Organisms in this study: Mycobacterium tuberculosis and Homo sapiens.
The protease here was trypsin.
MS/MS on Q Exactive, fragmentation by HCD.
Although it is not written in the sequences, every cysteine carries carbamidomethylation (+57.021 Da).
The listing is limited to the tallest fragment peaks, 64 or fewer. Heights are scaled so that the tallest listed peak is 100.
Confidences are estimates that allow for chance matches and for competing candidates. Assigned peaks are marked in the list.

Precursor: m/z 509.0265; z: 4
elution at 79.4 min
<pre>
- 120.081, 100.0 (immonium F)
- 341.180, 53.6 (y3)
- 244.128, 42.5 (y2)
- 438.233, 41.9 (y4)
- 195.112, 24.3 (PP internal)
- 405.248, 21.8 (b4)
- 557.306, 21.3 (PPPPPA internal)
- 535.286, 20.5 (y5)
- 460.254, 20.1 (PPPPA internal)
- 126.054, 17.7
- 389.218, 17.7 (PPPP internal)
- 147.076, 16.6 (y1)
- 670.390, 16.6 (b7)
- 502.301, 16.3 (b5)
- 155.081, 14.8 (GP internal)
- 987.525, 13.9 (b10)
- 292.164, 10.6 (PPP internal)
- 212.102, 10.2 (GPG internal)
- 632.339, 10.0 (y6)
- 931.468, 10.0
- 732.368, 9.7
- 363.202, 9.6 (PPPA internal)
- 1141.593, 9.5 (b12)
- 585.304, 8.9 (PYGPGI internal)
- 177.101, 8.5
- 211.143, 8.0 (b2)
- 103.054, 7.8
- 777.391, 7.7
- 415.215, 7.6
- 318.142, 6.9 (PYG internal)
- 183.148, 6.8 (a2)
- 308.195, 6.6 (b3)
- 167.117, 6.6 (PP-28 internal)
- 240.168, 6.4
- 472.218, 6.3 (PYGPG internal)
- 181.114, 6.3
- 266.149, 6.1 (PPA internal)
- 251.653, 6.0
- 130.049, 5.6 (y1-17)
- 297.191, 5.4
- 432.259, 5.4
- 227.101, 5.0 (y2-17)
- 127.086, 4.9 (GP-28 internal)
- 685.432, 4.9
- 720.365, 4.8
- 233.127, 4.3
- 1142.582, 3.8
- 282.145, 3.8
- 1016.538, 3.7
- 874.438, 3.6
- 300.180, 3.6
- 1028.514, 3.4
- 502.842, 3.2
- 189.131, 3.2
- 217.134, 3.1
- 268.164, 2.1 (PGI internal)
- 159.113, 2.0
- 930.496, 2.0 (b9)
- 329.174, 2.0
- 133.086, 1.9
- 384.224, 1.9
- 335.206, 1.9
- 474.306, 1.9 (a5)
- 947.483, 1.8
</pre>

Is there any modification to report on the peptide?
None.

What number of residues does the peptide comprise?
Residues: 20.

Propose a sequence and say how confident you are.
{"IPPPPPAPYGPGIFPPPPPQ": "secure"}

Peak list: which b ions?
b2, b3, b4, b5, b7, b9, b10 and b12.

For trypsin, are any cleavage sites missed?
Count: 0.